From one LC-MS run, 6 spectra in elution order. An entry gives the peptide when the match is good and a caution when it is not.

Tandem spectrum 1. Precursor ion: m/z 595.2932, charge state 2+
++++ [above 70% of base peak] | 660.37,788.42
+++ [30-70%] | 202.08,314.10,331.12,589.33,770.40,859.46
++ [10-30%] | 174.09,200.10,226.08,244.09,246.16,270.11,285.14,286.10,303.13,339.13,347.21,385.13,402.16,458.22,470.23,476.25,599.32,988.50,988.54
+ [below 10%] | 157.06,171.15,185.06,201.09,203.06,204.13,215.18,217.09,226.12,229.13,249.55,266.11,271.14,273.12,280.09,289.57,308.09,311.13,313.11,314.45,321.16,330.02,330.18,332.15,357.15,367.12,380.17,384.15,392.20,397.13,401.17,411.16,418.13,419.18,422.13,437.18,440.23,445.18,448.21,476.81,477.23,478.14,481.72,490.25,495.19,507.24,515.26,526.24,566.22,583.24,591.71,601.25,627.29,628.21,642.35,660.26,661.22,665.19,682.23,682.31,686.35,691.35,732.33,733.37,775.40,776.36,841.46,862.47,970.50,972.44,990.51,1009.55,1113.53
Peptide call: SNEAQAIETAR, probability 0.99
Fragment assignments:
mz,ion
246.16,y2
347.21,y3
476.25,y4
589.33,y5
660.37,y6
788.42,y7
859.46,y8
988.50,y9
202.08,b2
331.12,b3
402.16,b4
601.25,b6
229.13,y2-NH3
330.18,y3-NH3
642.35,y6-H2O
841.46,y8-H2O
970.50,y9-H2O
185.06,b2-NH3
313.11,b3-H2O
314.10,b3-NH3
384.15,b4-H2O
385.13,b4-NH3
174.09,a2
303.13,a3
200.10,int(AQ)
201.09,int(EA)
226.08,int(NE-H2O)
244.09,int(NE)
271.14,int(AQA)

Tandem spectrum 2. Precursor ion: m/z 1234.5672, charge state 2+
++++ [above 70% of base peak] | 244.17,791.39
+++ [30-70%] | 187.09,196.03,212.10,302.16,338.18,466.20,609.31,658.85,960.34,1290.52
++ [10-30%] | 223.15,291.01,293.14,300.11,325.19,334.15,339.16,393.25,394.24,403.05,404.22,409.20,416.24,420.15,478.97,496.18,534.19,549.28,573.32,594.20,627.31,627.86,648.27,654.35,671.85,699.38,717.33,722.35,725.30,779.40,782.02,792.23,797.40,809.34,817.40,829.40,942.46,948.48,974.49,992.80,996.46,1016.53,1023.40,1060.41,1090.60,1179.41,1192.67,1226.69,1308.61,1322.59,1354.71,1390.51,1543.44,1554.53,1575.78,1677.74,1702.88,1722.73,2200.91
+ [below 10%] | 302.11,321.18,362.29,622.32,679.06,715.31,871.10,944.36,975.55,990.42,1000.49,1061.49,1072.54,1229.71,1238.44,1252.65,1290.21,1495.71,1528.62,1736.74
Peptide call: HISPDQLPVEYGGTMTDPDGNPK, probability 0.60 or none of these, probability 0.40
Fragment assignments:
mz,ion
244.17,y2
627.31,y6
1677.74,y16
338.18,b3
791.39,b7
609.31,y6-H2O
725.30,y7-NH3
223.15,a2

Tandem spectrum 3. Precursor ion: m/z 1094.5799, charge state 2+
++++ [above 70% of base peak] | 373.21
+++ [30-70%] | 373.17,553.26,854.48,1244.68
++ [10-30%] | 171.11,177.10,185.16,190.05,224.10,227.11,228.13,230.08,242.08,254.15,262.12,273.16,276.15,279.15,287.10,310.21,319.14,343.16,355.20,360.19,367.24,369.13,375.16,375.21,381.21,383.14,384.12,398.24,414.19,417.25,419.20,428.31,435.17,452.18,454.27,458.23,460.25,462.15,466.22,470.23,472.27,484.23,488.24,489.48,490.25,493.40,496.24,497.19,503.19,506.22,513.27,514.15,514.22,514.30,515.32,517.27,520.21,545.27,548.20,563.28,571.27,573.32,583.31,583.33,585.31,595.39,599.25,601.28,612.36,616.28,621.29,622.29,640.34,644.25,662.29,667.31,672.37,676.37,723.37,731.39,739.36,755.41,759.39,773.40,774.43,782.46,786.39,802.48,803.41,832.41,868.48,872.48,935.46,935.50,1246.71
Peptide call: VALNDGNFIPVLGFGTTVPEK, probability 0.90
Fragment assignments:
mz,ion
276.15,y2
373.21,y3
472.27,y4
573.32,y5
731.39,y7
935.50,y9
1244.68,y12
171.11,b2
398.24,b4
513.27,b5
355.20,y3-H2O
454.27,y4-H2O
381.21,b4-NH3
496.24,b5-NH3
553.26,b6-NH3
667.31,b7-NH3
262.12,int(GFG)
310.21,int(IPV)
319.14,int(GNF)
343.16,int(LND)
414.19,int(ALND)
514.30,int(PVLGF)

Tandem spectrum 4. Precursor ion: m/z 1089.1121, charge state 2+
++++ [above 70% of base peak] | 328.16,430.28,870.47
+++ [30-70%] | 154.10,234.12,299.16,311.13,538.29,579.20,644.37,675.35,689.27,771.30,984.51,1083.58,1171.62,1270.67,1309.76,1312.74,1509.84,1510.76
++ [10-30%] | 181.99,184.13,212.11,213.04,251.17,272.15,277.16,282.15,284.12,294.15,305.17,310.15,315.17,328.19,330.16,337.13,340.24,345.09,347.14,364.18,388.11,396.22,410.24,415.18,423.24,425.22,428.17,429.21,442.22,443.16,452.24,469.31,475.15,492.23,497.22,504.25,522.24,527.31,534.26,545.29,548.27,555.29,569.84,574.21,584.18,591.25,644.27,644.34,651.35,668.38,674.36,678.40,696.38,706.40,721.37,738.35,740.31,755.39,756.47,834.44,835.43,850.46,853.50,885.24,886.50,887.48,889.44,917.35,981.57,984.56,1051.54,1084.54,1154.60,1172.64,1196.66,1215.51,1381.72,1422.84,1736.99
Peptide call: QAQLNLSILLVNPEGPTLTR, probability 0.95
Fragment assignments:
mz,ion
644.37,y6
870.47,y8
984.51,y9
1083.58,y10
1196.66,y11
1309.76,y12
1422.84,y13
1509.84,y14
1736.99,y16
328.16,b3
555.29,b5
668.38,b6
981.57,b9
310.15,b3-H2O
311.13,b3-NH3
651.35,b6-NH3
284.12,int(PEG)
315.17,int(NLS)

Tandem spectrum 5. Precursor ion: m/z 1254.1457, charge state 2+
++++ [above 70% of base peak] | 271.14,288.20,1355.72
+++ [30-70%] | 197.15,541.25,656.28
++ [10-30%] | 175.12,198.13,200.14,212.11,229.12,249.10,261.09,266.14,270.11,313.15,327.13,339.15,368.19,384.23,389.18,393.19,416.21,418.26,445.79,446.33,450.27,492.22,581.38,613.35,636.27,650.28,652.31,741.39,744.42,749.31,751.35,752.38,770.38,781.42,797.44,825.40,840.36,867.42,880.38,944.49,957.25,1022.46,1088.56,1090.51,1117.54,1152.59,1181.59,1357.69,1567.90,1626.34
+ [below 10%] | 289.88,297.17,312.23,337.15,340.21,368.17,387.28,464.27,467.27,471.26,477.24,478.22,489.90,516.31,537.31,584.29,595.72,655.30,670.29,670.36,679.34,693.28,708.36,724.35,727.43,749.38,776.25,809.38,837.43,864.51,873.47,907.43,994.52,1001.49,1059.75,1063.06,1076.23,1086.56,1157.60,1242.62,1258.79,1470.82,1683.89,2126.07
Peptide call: GVNLPNTEVDLPGLSEQDLLDLR, probability 0.90
Fragment assignments:
mz,ion
175.12,y1
288.20,y2
516.31,y4
744.42,y6
1088.56,y9
1355.72,y12
271.14,b3
384.23,b4
825.40,b8
1152.59,b11
679.34,b7-NH3
1022.46,b10-NH3
656.28,int(PNTEVD)

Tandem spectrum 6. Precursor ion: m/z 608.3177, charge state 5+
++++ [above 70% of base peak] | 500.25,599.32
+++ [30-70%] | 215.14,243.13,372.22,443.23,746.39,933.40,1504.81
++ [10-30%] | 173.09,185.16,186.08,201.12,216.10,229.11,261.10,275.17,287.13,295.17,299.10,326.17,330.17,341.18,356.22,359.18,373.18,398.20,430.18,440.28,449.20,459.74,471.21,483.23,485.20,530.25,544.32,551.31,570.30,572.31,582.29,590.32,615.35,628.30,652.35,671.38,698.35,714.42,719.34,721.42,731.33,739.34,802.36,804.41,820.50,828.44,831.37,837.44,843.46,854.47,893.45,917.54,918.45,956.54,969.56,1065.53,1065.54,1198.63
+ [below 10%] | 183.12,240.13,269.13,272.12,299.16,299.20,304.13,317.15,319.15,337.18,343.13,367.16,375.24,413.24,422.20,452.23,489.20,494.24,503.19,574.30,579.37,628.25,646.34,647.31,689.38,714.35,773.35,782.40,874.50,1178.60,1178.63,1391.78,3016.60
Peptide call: ELLFSVDNSISQSIGGVILFHETLYQK, probability 0.99
Fragment assignments:
mz,ion
275.17,y2
551.31,y4
459.74,y7 2+
1065.54,y8
1178.63,y9
646.34,y10 2+
1504.81,y13
243.13,b2
356.22,b3
590.32,b5
689.38,b6
804.41,b7
918.45,b8
572.31,b5-H2O
671.38,b6-H2O
215.14,a2
449.20,int(FSVD)
Probable co-eluting peptide: LDMELEMAFFVGPGNR, charge 3, m/z 609.29; its peaks: y4 443.23, b4 489.20, y5 500.25, y6 599.32, b6 731.33, y7 746.39, y8 893.45, b8 933.40

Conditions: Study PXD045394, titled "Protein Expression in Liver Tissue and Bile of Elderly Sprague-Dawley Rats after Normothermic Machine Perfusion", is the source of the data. Organism: Rattus norvegicus. The study asks how donor age affects liver graft quality during normothermic ex vivo machine perfusion. Livers from 3- and 12-month-old rats were either perfused for 6 hours at 37 °C or kept in static cold storage as reference (6 per group). Liver tissue and bile after perfusion were analysed by label-free proteomics. Recorded for this sample: strain: Sprague-Dawley; material: liver tissue. Cleaved with trypsin. The spectra were recorded on impact II.